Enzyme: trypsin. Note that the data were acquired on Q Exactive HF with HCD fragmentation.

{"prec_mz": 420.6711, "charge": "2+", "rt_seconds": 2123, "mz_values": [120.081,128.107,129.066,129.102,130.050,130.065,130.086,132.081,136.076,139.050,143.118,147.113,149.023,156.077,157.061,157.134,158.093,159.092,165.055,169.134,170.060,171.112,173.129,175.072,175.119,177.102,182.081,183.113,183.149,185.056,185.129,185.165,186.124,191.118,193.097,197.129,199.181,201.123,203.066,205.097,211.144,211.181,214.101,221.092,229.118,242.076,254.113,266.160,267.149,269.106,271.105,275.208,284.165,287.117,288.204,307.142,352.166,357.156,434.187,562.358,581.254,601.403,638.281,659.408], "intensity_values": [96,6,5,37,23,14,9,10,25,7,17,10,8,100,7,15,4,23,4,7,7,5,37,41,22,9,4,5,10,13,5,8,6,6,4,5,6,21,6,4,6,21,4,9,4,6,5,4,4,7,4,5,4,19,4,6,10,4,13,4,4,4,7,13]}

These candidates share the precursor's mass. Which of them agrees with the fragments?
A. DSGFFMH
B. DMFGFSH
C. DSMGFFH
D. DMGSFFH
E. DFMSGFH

Option A: DSGFFMH.

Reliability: very strong
Explained peaks:
120.081: immonium F
156.077: y1
175.072: a2
185.056: b2-18
203.066: b2
242.076: b3-18
269.106: y2-18
287.117: y2
352.166: internal GFF
434.187: y3
581.254: y4
638.281: y5